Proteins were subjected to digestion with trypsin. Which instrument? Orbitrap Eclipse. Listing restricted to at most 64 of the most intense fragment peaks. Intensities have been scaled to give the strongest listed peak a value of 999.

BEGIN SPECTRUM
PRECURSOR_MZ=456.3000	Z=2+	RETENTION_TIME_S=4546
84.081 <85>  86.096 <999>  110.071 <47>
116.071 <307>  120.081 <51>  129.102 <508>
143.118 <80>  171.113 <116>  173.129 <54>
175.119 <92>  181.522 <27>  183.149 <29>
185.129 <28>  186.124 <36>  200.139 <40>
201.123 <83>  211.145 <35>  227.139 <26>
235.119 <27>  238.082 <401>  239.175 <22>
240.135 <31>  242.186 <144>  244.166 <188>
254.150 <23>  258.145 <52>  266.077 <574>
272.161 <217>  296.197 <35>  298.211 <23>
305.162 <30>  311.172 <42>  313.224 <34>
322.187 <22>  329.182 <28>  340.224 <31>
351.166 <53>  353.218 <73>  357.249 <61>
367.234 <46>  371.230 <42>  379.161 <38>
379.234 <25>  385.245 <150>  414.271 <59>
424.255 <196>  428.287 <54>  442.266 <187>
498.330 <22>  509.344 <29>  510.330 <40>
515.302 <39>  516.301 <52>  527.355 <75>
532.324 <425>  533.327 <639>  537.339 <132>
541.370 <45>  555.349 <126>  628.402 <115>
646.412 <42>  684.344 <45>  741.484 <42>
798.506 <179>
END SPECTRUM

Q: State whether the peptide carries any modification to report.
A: No, none to report.

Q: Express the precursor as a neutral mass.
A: 910.585 Da [(m/z − 1.00728) × 2].

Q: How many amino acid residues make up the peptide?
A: The peptide has 9 residues.

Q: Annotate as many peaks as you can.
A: y1 +P 116.071; y2 +K 244.166; y3 +L 357.249; y4 +A 428.287; y5 +L 541.370; y6 +S 628.402; y7 +L 741.484; y8 +G 798.506; b2 +IG 171.113; b4 +LS 371.230; b6 +LA 555.349; y2-NH3 227.139; y3-NH3 340.224; b4-H2O 353.218; b6-H2O 537.339; a2 143.118; a6 527.355; int. GLS-H2O 240.135; int. SLA-H2O 254.150; int. GLS 258.145; int. SLA 272.161; int. LAL 298.211; int. ALK 313.224; int. LSLA 385.245; immonium K-NH3 84.081; immonium L/I 86.096

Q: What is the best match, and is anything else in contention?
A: {"IGLSLALKP": 0.99}

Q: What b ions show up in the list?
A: b2, b4 and b6.

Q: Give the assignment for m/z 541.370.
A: m/z 541.370, ion y5, the last 5 residues (LALKP), charge 1+.

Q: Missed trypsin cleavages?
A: It has none.